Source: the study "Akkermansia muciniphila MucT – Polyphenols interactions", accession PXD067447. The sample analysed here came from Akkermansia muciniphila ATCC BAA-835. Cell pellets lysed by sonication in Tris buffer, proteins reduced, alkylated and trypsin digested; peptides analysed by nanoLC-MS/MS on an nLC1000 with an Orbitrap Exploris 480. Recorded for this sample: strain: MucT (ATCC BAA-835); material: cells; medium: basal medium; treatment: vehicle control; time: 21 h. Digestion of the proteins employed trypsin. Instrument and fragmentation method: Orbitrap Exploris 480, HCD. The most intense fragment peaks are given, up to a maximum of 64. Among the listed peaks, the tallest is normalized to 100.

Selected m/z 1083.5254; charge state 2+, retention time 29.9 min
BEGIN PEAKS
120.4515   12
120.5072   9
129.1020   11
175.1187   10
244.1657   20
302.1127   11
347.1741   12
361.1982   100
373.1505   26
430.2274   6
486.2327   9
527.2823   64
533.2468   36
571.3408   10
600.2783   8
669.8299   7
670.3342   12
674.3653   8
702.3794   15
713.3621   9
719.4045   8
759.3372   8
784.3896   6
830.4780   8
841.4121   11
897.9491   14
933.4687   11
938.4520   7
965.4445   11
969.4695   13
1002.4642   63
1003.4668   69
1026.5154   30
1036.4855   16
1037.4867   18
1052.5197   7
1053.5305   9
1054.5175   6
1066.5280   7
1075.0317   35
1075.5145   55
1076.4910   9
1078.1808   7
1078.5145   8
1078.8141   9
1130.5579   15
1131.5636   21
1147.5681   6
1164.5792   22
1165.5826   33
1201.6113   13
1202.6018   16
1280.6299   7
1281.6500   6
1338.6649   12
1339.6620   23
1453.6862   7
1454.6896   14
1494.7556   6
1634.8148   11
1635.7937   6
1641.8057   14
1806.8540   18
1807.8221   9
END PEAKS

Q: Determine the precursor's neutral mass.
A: Take the m/z, subtract 1.00728, multiply what remains by 2, and you get 2165.036 Da.

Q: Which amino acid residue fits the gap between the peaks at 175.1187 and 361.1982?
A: Spacing 186.0795 -> tryptophan (W), residue mass 186.0793.

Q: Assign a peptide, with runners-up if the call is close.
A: {"DWALNIDHAKPGTVDGDWR": "99%"}

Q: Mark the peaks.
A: 175.1187: y1, 302.1127: b2, 361.1982: y2, 373.1505: b3, 486.2327: b4, 533.2468: y4, 600.2783: b5, 669.8299: y12 2+, 713.3621: b6, 965.4445: b8, 1002.4642: y9, 1003.4668: y9 M+1, 1036.4855: b9, 1037.4867: b9 M+1, 1130.5579: y10, 1131.5636: y10 M+1, 1164.5792: b10, 1338.6649: y12, 1453.6862: y13

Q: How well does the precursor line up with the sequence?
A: Calculated m/z 1083.5218 implies an error of +3.3 ppm.

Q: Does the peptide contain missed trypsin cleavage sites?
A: Missed cleavages: none.

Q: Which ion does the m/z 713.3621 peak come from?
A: m/z 713.3621 is assigned as b6, that is, the first 6 residues (DWALNI), charge 1+.

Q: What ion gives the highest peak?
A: The signal at m/z 361.1982 is annotated y2: the last 2 residues (WR), charge 1+.